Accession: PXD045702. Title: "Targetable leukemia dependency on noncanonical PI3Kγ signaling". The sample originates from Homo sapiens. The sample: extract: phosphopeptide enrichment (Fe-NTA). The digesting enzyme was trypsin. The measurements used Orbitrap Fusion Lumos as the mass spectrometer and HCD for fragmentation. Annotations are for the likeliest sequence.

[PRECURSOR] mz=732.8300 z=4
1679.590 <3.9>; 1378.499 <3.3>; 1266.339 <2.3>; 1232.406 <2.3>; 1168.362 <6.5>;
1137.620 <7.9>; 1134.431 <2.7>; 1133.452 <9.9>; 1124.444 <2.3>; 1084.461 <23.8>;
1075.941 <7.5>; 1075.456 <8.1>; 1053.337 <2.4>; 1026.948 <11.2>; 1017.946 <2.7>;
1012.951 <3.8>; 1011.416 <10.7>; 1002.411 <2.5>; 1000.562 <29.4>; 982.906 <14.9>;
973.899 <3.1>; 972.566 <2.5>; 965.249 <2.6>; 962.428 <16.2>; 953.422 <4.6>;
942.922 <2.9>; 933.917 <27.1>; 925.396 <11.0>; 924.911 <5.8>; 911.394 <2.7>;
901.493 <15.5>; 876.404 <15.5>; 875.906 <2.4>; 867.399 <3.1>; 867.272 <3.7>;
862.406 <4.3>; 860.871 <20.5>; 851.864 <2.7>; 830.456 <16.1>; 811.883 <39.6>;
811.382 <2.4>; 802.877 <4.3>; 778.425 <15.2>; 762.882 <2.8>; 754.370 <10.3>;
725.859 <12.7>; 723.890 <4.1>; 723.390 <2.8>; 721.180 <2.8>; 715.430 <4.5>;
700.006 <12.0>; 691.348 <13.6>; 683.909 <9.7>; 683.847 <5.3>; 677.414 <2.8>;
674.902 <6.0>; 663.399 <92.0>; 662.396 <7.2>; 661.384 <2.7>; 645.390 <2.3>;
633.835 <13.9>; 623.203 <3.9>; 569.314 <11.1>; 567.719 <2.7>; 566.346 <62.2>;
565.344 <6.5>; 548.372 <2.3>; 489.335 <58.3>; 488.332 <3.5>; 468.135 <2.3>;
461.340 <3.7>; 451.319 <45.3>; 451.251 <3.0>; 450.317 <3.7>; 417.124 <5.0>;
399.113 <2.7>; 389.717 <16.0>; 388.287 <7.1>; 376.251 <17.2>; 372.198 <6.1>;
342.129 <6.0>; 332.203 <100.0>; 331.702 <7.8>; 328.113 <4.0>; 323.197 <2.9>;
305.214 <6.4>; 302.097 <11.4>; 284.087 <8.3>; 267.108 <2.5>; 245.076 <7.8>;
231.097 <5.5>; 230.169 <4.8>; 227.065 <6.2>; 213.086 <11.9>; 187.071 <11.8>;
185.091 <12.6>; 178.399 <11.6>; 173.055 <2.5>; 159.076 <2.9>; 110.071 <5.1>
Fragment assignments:
mz,ion
451.319,y1
566.346,y2
663.399,y3
332.203,y3++
778.425,y4
389.717,y4++
376.251,b1
489.335,b2
715.430,b4
830.456,b5
901.493,b6
1000.562,b7
1137.620,b8
569.314,b8++
633.835,b9++
691.348,b10++
860.871,b13++
925.396,b14++
982.906,b15++
1011.416,b16++
1075.941,b17++
1133.452,b18++
645.390,y3-H2O
323.197,y3-H2O++
725.859,b11-H3PO4++
754.370,b12-H3PO4++
811.883,b13-H3PO4++
851.864,b13-H2O++
876.404,b14-H3PO4++
933.917,b15-H3PO4++
973.899,b15-H2O++
962.428,b16-H3PO4++
1002.411,b16-H2O++
1026.948,b17-H3PO4++
1084.461,b18-H3PO4++
1124.444,b18-H2O++
461.340,a2
972.566,a7
159.076,internal-DA-CO
173.055,internal-GD
185.091,internal-DP-CO
187.071,internal-DA
213.086,internal-DP
227.065,internal-ED-H2O
245.076,internal-ED
267.108,internal-HE
284.087,internal-GDE-H2O
302.097,internal-GDE
328.113,internal-DPD
342.129,internal-PED
417.124,internal-GDED
110.071,immonium H
305.214,intact tag
Sequences that fit:
#1 [TMTpro]-AIPEDAVHEDS[Phospho]GDEDGEDPDK[TMTpro] [99%]
PTMs: a TMTpro tag on the N-terminus, phosphorylation on S11 and a TMTpro tag on K21
Backbone bonds with an ion: 17 of 20
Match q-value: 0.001
Species: Homo sapiens
Precursor neutral mass: 2927.291 Da